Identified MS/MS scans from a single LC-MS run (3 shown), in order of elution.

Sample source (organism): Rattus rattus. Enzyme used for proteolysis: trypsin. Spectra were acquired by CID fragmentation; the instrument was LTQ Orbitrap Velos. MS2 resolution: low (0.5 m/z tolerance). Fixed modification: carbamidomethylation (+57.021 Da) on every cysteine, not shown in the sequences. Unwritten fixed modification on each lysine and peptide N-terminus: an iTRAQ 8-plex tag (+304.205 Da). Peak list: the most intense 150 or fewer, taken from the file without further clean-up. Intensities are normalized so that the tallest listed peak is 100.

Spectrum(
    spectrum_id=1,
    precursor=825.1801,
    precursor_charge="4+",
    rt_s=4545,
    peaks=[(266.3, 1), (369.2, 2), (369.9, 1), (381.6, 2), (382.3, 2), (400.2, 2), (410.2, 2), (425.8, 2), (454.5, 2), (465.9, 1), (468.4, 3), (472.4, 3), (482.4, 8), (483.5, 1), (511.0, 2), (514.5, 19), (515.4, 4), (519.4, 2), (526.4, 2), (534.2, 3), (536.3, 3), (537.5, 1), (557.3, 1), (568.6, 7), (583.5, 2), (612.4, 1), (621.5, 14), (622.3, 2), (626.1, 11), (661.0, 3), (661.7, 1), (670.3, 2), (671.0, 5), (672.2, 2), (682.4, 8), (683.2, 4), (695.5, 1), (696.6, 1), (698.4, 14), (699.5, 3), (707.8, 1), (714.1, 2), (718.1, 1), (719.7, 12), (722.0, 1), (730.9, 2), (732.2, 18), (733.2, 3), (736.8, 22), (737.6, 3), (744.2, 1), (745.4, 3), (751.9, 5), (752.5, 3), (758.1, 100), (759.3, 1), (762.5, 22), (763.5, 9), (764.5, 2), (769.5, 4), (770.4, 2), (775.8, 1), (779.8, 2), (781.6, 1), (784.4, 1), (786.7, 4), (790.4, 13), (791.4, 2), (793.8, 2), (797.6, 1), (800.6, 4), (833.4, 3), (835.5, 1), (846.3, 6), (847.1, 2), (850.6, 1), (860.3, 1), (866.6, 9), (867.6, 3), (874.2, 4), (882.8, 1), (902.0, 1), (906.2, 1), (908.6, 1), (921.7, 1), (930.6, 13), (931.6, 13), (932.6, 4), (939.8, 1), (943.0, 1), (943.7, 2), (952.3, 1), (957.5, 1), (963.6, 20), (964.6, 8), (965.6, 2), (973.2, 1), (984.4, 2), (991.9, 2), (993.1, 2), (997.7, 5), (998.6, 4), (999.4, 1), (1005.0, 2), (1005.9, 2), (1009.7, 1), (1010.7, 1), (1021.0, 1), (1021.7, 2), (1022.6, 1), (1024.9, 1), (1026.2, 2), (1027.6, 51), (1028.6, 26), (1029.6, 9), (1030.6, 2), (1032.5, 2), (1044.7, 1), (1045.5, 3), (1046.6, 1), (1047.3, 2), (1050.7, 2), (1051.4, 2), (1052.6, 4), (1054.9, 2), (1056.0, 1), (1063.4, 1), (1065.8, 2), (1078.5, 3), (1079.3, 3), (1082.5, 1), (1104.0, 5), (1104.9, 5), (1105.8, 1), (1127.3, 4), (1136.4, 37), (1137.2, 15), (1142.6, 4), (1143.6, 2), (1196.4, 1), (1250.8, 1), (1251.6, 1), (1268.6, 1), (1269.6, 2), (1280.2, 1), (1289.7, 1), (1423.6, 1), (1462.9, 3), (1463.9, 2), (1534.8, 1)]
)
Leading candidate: KLGIDDLVHFDFM[+15.9949]DPPAPETLM[+15.9949]R [near certain]
Matched intensity: 52%; Bond coverage: 11 of 22; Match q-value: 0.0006
Annotated peaks: 511.0 (b4(2+)) | 514.5 (y9(2+)) | 536.3 (y4) | 621.5 (b11(3+)) | 626.1 (b6(2+)) | 719.7 (b13(3+)) | 732.2 (b8(2+)) | 745.4 (y6-NH3) | 758.1 (b14(3+)) | 762.5 (y6) | 763.5 (y6 isotope) | 790.4 (b15(3+)) | 800.6 (b9(2+)) | 833.4 (y7) | 930.6 (y8) | 931.6 (b11(2+)) | 1027.6 (y9) | 1028.6 (y9 isotope) | 1136.4 (b14(2+)) | 1142.6 (y10) | 1143.6 (y10 isotope) | 1462.9 (b8) | 1463.9 (b8 isotope)

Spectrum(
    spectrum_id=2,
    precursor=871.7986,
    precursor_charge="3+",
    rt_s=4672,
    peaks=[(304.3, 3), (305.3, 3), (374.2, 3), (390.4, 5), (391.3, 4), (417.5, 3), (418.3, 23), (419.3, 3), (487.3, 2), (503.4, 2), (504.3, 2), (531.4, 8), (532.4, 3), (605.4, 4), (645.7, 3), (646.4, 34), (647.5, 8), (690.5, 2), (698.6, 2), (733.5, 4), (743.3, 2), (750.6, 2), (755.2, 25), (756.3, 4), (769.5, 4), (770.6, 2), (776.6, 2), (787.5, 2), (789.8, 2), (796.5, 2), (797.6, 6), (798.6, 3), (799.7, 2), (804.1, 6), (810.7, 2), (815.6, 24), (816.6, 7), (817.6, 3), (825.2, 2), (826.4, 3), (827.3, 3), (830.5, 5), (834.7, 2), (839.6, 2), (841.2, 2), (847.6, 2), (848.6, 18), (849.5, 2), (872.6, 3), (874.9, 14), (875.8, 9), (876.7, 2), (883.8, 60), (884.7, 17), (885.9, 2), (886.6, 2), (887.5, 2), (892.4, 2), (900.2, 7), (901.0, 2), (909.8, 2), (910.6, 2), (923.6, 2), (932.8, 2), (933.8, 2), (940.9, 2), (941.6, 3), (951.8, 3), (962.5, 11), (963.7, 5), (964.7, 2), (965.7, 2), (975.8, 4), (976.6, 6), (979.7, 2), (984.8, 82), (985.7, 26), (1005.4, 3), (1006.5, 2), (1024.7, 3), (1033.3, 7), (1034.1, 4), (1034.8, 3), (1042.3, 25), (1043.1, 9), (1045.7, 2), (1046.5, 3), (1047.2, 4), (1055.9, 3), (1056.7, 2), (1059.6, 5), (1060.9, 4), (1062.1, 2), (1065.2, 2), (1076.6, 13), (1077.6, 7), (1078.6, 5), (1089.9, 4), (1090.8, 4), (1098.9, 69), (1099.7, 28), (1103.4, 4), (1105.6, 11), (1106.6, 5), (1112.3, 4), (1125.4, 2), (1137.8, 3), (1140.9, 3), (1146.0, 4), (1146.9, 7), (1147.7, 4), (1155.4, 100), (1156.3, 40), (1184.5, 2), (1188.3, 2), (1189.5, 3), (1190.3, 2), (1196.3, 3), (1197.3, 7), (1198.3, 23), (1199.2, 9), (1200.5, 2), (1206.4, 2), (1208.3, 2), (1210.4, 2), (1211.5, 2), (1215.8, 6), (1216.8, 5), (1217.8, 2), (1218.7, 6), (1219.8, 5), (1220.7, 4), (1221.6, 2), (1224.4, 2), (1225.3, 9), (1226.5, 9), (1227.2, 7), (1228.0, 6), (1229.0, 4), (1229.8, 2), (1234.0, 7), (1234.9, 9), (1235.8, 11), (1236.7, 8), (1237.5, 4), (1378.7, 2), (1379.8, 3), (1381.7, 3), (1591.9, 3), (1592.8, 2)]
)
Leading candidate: LLDSDQELYRNFPLTISER [near certain]
Matched intensity: 53%; Bond coverage: 14 of 18; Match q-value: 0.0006
Annotated peaks: 304.3 (y2) | 374.2 (y3-NH3) | 390.4 (a1) | 418.3 (b1) | 419.3 (b1 isotope) | 503.4 (a2) | 531.4 (b2) | 532.4 (b2 isotope) | 605.4 (y5) | 646.4 (b3) | 647.5 (b3 isotope) | 698.6 (y11(2+)) | 733.5 (b4) | 755.2 (y12(2+)) | 769.5 (b10(2+)) | 815.6 (y7) | 816.6 (y7 isotope) | 830.5 (b5-H2O) | 848.6 (b5) | 849.5 (b5 isotope) | 883.8 (y14(2+)) | 962.5 (y8) | 963.7 (y8 isotope) | 976.6 (b6) | 984.8 (y16(2+)) | 1042.3 (y17(2+)) | 1076.6 (y9) | 1098.9 (y18(2+)) | 1105.6 (b7) | 1106.6 (b7 isotope) | 1155.4 (b17(2+)) | 1218.7 (b8) | 1219.8 (b8 isotope) | 1381.7 (b9)

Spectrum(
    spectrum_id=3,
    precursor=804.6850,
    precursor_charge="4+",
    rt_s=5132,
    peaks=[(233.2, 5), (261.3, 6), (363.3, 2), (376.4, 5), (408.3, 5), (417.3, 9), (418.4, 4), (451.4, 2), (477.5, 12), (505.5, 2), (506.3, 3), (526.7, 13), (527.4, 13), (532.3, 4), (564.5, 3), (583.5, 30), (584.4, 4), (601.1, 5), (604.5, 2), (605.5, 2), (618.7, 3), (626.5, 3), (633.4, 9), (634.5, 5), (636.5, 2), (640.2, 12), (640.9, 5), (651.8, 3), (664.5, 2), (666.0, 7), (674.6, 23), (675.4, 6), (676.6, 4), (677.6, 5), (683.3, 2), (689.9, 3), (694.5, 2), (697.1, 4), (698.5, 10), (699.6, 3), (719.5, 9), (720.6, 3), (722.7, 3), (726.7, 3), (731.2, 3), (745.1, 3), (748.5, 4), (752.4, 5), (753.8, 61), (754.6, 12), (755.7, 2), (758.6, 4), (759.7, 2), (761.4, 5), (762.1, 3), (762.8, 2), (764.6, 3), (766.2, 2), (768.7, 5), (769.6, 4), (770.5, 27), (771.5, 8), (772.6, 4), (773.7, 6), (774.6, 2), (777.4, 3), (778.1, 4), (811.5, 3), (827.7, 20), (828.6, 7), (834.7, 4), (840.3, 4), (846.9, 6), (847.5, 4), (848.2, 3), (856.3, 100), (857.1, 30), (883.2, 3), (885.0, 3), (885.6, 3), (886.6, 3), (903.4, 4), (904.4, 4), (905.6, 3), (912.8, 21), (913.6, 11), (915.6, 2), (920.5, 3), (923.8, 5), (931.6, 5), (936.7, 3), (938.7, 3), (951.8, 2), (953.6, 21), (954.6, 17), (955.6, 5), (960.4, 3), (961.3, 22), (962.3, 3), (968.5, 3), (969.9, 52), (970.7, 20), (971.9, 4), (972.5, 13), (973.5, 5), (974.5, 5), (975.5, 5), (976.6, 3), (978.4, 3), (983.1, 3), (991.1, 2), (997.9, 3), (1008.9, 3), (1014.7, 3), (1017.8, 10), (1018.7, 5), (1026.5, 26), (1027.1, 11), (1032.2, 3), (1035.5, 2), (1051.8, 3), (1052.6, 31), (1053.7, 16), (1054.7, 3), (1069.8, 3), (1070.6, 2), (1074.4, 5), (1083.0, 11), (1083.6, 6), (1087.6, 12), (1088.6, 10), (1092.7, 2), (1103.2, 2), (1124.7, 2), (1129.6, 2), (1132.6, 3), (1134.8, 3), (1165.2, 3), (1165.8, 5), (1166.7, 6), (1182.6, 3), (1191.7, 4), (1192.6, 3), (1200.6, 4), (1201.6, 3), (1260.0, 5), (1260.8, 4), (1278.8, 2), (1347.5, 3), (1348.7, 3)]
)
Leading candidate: SIVDAYVLLNLGDSVTTDHISPAGNIAR [near certain]
Matched intensity: 40%; Bond coverage: 11 of 27; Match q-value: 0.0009
Annotated peaks: 477.5 (b6(2+) or a2) | 505.5 (b2) | 583.5 (b8(2+) or y6-H2O) | 604.5 (b3) | 640.2 (b9(2+)) | 698.5 (y7) | 699.6 (y7 isotope) | 719.5 (b4) | 720.6 (b4 isotope) | 753.8 (b11(2+)) | 827.7 (y16(2+)) | 856.3 (y17(2+)) | 912.8 (y18(2+)) | 953.6 (b6) | 969.9 (y19(2+)) | 1026.5 (y20(2+)) | 1052.6 (b7) | 1053.7 (b7 isotope) | 1083.0 (y21(2+)) | 1165.8 (b8) | 1278.8 (b9)